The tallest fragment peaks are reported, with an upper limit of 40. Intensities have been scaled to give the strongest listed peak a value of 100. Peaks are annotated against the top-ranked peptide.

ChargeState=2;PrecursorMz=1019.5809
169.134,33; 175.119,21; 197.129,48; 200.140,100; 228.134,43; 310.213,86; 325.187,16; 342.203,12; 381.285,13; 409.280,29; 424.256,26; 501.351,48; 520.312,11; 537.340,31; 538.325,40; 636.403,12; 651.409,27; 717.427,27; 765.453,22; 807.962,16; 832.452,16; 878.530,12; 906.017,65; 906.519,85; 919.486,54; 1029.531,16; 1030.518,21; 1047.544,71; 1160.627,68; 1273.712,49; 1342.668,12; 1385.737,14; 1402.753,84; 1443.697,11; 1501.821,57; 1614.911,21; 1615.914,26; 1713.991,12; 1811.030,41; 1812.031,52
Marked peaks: [(175.119, "y1 +R"), (501.351, "y4 +KVV"), (717.427, "y6 +TD"), (832.452, "y7 +D"), (919.486, "y8 +S"), (1047.544, "y9 +Q"), (1160.627, "y10 +L"), (1273.712, "y11 +L"), (1402.753, "y12 +E"), (1501.821, "y13 +V"), (1614.911, "y14 +L"), (807.962, "y14 2+"), (1713.991, "y15 +V"), (1811.030, "y16 +P"), (906.017, "y16 2+"), (228.134, "b2 +(+57.02)-GL"), (325.187, "b3 +P"), (424.256, "b4 +V"), (537.340, "b5 +L"), (636.403, "b6 +V"), (765.453, "b7 +E"), (878.530, "b8 +L"), (1029.531, "y9-H2O"), (1030.518, "y9-NH3"), (1385.737, "y12-NH3"), (200.140, "a2"), (169.134, "int. PV-CO"), (197.129, "int. PV"), (310.213, "int. LPV"), (342.203, "int. LVE"), (409.280, "int. PVLV"), (538.325, "int. PVLVE"), (651.409, "int. PVLVEL"), (906.519, "y16 2+ M+1"), (1615.914, "y14 M+1"), (1812.031, "y16 M+1")]
Candidate: (+57.02)-GLPVLVELLQSDTDKVVR
ID confidence: 55%
Precursor neutral mass: 2037.147 Da

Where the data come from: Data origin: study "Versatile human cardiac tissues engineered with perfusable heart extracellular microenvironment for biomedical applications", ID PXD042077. Organism of origin: Sus scrofa domesticus. Recorded for this sample: material: decellularized heart extracellular matrix hydrogel. The proteins underwent trypsin digestion. Recorded with HCD fragmentation (instrument: Q Exactive HF).